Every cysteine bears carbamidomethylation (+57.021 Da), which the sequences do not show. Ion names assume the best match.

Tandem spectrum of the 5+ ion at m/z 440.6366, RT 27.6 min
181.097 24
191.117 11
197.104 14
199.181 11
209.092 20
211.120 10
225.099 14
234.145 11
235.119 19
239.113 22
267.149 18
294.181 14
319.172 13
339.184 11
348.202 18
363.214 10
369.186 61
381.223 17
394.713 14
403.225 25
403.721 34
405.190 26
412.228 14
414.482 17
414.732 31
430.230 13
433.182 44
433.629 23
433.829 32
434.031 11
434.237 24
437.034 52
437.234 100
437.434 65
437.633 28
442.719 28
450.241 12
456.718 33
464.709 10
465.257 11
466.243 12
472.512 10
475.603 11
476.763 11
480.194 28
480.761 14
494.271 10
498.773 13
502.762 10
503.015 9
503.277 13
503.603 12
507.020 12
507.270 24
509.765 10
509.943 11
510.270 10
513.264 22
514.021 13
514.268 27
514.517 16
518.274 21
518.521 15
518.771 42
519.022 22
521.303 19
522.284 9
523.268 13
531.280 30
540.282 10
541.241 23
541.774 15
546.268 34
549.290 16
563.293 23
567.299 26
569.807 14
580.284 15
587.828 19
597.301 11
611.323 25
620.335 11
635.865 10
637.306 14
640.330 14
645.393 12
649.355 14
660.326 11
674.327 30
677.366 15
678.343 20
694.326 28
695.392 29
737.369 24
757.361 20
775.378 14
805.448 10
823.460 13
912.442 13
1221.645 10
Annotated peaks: [(181.097, "a2"), (191.117, "y3++"), (209.092, "b2"), (267.149, "y2-NH3"), (348.202, "y6++"), (363.214, "y3-H2O"), (381.223, "y3"), (403.225, "y7-H2O++"), (403.721, "y7-NH3++"), (405.190, "a4"), (412.228, "y7++"), (433.182, "b4"), (437.034, "prec-H2O^5"), (437.234, "prec-NH3^5"), (437.434, "prec-NH3^5 isotope"), (437.633, "prec-NH3^5 2nd isotope"), (456.718, "b8++"), (466.243, "int(SHLQ)"), (475.603, "y12+++"), (480.761, "y8++"), (513.264, "b9++"), (518.274, "a5"), (522.284, "y9-H2O++"), (531.280, "y9++"), (546.268, "b5"), (563.293, "int(PSHLQ)"), (569.807, "b10++"), (587.828, "y10++"), (611.323, "b11-H2O++"), (620.335, "b11++"), (635.865, "y11-NH3++"), (674.327, "b6"), (695.392, "y6"), (757.361, "b7-H2O"), (775.378, "b7"), (805.448, "y7-H2O"), (823.460, "y7"), (912.442, "b8"), (1221.645, "b11-H2O")]
Peptide call: (-17.03)-QPSHLQTHLLTHQGTRPHK [almost certain]
Modifications: cyclisation to pyroglutamate on the N-terminus
Theoretical neutral mass: 2198.1457 Da
Precursor mass error: +0.4 ppm
Share of listed intensity explained: 47%
Cleavages seen: 12 of 18
From protein: Zinc finger protein 710 (ZNF710, Q8N1W2)
Position in protein: 334-352
Measured neutral mass: 2198.147 Da
Stretches of unproven order: Q1-P2, S3-H4, G14-R16, P17-K19

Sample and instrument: This sample is of Homo sapiens origin. The sample: strain: U2OS; treatment: untreated; time: 0 h; extract: His10-SUMO-2 conjugate purification (denaturing). The protease here was trypsin. Precursors were fragmented using HCD.